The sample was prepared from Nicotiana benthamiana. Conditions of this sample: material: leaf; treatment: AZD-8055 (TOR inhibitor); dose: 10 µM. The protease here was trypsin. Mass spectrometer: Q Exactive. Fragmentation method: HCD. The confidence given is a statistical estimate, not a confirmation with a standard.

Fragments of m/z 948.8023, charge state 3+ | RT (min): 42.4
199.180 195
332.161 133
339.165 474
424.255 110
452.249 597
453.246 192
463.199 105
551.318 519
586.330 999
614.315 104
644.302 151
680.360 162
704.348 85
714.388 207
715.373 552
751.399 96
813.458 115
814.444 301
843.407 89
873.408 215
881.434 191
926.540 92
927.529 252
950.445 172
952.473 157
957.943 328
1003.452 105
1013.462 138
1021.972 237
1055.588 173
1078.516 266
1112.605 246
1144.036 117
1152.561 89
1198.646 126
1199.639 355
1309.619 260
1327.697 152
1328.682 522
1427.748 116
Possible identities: {"IIPSFMLQGGDFTLGDGRGGESIYGEK": 0.90}
PTMs: none
Elemental formula: C126H194N32O41S
Calculated monoisotopic mass: 2843.3800 Da
Precursor error: +1.8 ppm
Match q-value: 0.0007
Observed mass: 2843.385 Da
Order taken from the database: P3-F5, G9-D11, F12-D16, G17-K27
Ion assignments: 199.18 a2, 843.41 y16++, 873.41 y25+++, 957.94 y19++, 1013.46 y20-NH3++, 1021.97 y20++, 1078.52 y21++, 1144.04 y22++, 1152.56 y11, 1309.62 y25++